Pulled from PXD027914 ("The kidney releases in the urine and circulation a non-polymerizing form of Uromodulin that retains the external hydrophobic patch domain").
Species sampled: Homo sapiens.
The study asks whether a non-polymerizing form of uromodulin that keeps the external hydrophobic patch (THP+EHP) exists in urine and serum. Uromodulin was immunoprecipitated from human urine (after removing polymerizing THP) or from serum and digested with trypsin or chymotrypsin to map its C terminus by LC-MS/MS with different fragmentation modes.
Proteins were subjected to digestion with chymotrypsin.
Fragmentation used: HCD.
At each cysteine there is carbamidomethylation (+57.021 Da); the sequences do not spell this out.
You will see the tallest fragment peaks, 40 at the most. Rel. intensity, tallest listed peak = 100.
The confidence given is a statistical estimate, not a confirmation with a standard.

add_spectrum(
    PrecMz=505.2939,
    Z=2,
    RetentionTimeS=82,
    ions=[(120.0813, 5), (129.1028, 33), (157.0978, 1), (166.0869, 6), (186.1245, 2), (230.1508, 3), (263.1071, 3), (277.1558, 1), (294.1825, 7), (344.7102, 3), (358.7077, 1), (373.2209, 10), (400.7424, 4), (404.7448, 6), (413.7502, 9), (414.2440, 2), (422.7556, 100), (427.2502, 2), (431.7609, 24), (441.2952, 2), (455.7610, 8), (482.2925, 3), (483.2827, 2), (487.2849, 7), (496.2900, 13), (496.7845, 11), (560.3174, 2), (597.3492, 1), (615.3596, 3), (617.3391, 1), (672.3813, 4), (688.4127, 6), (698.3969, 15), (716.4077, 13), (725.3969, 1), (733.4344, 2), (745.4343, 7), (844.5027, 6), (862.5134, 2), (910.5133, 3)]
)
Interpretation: VGKRSSTKF 99%
Theoretical neutral mass: 1008.5716 Da
Cleavages seen: 7 of 8
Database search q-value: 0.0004
From protein: Kininogen-1 (KNG1, P01042)
Specificity: one end was not made by the enzyme
Order not shown by the fragments: none
Fragment matches:
F immonium	120.08
a2	129.10
b2	157.10
y1	166.09
internal GK	186.12
internal TK	230.15
y2-NH3	277.16
y2	294.18
b7^2	358.71
b8-H2O^2	413.75
b8-NH3^2	414.24
b8^2	422.76
y7^2	427.25
b4	441.30
y8^2	455.76
precursor-H2O^2	496.29
precursor-NH3^2	496.78
b6-H2O	597.35
b6	615.36
a7	688.41
b7-H2O	698.40
b7	716.41
y6	725.40
b8	844.50
y8	910.51